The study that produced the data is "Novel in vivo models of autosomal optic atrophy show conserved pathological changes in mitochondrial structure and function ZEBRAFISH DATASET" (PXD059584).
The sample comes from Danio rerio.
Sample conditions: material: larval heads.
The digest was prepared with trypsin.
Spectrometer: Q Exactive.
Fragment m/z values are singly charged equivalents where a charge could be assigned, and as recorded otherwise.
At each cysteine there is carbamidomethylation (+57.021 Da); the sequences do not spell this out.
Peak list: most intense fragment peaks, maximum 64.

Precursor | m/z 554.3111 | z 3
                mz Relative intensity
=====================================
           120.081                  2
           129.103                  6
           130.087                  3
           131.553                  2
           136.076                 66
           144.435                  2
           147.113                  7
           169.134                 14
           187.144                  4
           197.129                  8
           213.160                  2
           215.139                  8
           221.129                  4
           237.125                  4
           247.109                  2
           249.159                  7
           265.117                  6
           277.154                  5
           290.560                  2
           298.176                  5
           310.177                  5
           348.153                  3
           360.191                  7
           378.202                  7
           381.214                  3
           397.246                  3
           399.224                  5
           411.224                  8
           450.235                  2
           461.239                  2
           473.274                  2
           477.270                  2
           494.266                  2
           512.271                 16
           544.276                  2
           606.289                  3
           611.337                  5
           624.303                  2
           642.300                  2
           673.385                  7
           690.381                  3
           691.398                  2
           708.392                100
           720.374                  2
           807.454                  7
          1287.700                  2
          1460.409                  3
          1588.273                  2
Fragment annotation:
- y1 +K, 147.113
- y2 +Y, 310.177
- y3 +T, 411.224
- y4 +T, 512.271
- y5 +V, 611.337
- y6 +P, 708.392
- y7 +V, 807.454
- b2 +LY, 277.154
- b3 +T, 378.202
- b6 +LVT, 691.398
- y1-H2O, 129.103
- y1-NH3, 130.087
- y4-H2O, 494.266
- y6-H2O, 690.381
- b3-H2O, 360.191
- b4-H2O, 473.274
- b6-H2O, 673.385
- a2, 249.159
- internal VP-CO, 169.134
- internal TL-CO, 187.144
- internal VP, 197.129
- internal LV, 213.160
- internal TL, 215.139
- internal YT-CO, 237.125
- internal YT-H2O, 247.109
- internal YT, 265.117
- internal PVT, 298.176
- internal VPVT, 397.246
- internal PVTT, 399.224
- internal TYVP, 461.239
- internal YTLV, 477.270
- imm. Y, 136.076
Putative IDs:
1. LYTLVTYVPVTTYK 0.99
Theoretical neutral mass: 1659.9124 Da; Precursor mass error: -0.5 ppm; Bond coverage: 10 of 13; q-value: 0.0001; Protein: Large ribosomal subunit protein eL31 (rpl31, Q24JV3); Species: Danio rerio